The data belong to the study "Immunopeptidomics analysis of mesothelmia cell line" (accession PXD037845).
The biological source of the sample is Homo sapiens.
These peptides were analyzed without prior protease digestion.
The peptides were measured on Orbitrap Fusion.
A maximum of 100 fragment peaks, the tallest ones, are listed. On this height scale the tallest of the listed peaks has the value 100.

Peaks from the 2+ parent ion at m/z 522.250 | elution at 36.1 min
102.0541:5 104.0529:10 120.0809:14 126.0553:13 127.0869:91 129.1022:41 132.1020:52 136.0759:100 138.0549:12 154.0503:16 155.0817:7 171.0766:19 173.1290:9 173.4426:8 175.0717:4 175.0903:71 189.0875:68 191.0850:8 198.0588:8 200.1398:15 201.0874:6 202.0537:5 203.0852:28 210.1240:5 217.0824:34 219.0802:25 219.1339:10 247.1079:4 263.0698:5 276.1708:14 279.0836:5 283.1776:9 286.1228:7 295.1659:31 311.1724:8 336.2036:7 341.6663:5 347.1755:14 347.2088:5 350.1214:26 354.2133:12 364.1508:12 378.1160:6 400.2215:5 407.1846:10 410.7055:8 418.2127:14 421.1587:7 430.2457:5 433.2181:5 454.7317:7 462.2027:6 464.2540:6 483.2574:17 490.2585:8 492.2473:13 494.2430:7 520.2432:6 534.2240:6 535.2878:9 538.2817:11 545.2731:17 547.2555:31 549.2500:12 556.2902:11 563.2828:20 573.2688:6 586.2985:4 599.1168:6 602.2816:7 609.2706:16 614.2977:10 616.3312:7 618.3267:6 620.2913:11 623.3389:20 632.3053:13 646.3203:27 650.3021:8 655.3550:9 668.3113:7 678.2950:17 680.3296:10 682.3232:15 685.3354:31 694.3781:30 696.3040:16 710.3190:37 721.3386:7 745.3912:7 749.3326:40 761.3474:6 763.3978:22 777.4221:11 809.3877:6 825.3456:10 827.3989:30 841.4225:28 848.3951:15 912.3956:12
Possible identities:
* AMM[Oxidation]AKAEYL: fair, 80%
* AM[Oxidation]MAKAEYL: speculative, 15%
The fragments leave the site open.
Organism: Homo sapiens; Neutral mass: 1042.485 Da
Peaks accounted for for the first candidate:
y1	132.1020
y2	295.1659
y5	623.3389
y6	694.3781
b2	203.0852
b3	350.1214
b4	421.1587
b5	549.2500
b6	620.2913
b7	749.3326
b8	912.3956
b3-64	286.1228
b6-64	556.2902
b6-18	602.2816
b7-64	685.3354
b8-64	848.3951
a2	175.0903
a7	721.3386
int(M[Oxidation]AK)	347.1755
int(AKAE)	400.2215
int(M[Oxidation]AKA)	418.2127
immonium E	102.0541
immonium M	104.0529
immonium Y	136.0759
Likely also present: SEFKAM[Oxidation]DSI, 2+, precursor 522.24. Ions: b2 217.0824, y2 219.1339, b3 364.1508, b4 492.2473, b5 563.2828, y6 680.3296, b6 710.3190, b7 825.3456, y7 827.3989